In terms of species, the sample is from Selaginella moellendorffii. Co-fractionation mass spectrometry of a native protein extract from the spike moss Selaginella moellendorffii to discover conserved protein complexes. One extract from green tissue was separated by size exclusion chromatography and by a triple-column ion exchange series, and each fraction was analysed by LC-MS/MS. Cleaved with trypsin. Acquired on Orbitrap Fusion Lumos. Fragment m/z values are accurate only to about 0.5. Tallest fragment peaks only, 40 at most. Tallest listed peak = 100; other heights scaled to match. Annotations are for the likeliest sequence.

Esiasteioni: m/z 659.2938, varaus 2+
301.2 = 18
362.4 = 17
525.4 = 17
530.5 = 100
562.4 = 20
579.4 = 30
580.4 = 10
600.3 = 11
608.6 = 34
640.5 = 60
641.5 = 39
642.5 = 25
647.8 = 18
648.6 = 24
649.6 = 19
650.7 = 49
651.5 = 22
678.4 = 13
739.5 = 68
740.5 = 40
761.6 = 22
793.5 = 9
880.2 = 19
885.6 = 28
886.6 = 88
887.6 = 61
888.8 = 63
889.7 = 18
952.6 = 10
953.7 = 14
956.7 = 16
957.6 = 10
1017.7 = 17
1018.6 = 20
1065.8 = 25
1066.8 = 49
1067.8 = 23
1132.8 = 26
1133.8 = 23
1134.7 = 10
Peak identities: y3 +SQK at 362.4, y4 +Y at 525.4, y5 +D at 640.5, y6 +V at 739.5, y7 +F at 886.6, y8 +M at 1017.7, y9 +D at 1132.8, b3 +AND at 301.2, b5 +MF at 579.4, b6 +V at 678.4, b7 +D at 793.5, b5-NH3 at 562.4, p-H2O^2+ at 650.7, b5 isotope at 580.4, y6 isotope at 740.5, y7 isotope at 887.6, y9 isotope at 1133.8
Peptide call: ANDMFVDYSQK
Estimated probability: 99%
Could also be: none close
PTMs: none | Elemental formula: C57H84N14O20S | Theoretical neutral mass: 1316.5707 Da | Precursor error: +1.8 ppm | Share of listed intensity explained: 48% | Bonds covered: 7 of 10 | Precursor neutral mass: 1316.573 Da | Stretches of unproven order: A1-N2, S9-K11